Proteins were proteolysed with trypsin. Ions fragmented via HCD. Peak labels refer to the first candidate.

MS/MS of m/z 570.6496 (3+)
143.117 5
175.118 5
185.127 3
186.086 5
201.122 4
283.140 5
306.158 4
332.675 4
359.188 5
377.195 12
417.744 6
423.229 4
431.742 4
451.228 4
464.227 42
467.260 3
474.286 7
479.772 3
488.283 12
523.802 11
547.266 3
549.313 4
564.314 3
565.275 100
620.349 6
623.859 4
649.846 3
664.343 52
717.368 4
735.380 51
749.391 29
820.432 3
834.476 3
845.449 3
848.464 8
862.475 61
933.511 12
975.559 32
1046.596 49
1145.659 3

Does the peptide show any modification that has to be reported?
No reportable modification.

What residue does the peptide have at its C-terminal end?
Arginine, written R.

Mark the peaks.
175.118 y1, 306.158 y2, 377.195 y3, 464.227 y4, 565.275 y5, 283.140 y5²⁺, 664.343 y6, 332.675 y6²⁺, 735.380 y7, 848.464 y8, 649.846 y12²⁺, 186.086 b2, 549.313 b5, 620.349 b6, 749.391 b7, 862.475 b8, 431.742 b8²⁺, 975.559 b9, 488.283 b9²⁺, 1046.596 b10, 523.802 b10²⁺, 1145.659 b11, 623.859 b12²⁺, 547.266 y5-H2O, 717.368 y7-H2O, 359.188 y7-H2O²⁺, 845.449 b8-NH3, 423.229 b8-NH3²⁺, 479.772 b9-NH3²⁺, 834.476 a8, 185.127 int(LA), 201.122 int(VT), 451.228 int(IHAE)

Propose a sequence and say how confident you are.
ANLIHAEILAVTSAMR
Probability: 99%
Other contenders: none close

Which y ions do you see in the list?
y1, y2, y3, y4, y5, y6, y7, y8 and y12.

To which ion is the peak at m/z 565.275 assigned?
m/z: 565.275 | Ion: y5 | Description: the last 5 residues (TSAMR), charge 1+